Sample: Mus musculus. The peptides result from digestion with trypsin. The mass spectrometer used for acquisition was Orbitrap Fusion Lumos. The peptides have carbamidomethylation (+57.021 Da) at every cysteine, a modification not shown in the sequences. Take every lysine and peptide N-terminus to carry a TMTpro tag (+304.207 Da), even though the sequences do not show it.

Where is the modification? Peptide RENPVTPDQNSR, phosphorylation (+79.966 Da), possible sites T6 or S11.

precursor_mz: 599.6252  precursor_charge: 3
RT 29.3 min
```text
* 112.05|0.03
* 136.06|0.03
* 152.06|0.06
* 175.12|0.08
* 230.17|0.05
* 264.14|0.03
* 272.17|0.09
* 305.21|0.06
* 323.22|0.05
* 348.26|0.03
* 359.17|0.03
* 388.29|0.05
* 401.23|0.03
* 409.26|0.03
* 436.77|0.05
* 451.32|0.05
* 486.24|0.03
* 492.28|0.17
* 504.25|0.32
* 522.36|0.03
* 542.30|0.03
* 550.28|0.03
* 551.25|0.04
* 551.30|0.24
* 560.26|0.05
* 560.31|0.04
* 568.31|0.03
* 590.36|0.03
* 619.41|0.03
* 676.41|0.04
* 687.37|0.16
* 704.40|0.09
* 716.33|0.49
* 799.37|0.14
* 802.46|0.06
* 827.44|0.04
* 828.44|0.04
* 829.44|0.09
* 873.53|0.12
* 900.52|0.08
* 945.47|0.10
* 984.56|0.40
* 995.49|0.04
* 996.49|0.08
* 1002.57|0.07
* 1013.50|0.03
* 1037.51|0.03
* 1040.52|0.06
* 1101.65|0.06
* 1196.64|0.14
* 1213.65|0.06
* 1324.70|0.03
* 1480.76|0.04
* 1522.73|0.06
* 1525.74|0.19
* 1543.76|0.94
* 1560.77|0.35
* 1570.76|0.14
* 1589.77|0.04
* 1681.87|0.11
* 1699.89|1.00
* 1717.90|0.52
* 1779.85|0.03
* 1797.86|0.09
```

A fit to y4 at 504.25 and y6 at 716.33 is obtained with T6 and not with S11. Answer: T6 (RENPVT[Phospho]PDQNSR).

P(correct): 99%
Peak annotations:
175.12,y1
504.25,y4
716.33,y6
590.36,b2
704.40,b3
401.23,b4++
900.52,b5
359.17,y3-NH3
486.24,y4-H2O
799.37,y7-H3PO4
995.49,y9-H3PO4
687.37,b3-NH3
492.28,b6-H3PO4++
676.41,a3
305.21,intact tag